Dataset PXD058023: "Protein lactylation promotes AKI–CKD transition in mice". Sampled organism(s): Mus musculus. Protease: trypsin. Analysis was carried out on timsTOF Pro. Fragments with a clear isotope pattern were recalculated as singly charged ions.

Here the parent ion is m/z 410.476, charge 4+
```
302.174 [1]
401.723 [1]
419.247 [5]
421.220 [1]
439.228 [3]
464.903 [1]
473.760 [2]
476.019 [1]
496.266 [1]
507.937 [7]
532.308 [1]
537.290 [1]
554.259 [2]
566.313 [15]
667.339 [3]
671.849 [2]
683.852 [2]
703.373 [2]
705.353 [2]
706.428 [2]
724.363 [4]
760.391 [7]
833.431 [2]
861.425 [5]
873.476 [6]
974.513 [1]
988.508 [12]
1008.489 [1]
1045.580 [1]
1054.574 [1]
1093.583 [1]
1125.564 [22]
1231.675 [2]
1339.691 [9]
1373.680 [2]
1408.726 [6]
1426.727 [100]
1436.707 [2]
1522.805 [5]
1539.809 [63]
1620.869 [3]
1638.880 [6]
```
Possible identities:
1. VISK[hydroxyisobutyryl]HDLGHFMLR	90%
PTMs: hydroxyisobutyrylation on K4
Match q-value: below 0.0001
Neutral mass: 1637.875 Da
Interpreted peaks: 419.247 y3+ | 566.313 y4+ | 703.373 y5+ | 760.391 y6+ | 873.476 y7+ | 988.508 y8+ | 1125.564 y9+ | 1339.691 y10+ | 1426.727 y11+ | 1539.809 y12+ | 537.290 b9++ | 1408.726 y11-H2O+ | 705.353 y11-NH3++ | 667.339 b11-H2O++ | 1638.880 precursor+ | 421.220 int(SK[hydroxyisobutyryl]H-H2O) | 439.228 int(SK[hydroxyisobutyryl]H) | 554.259 int(SK[hydroxyisobutyryl]HD)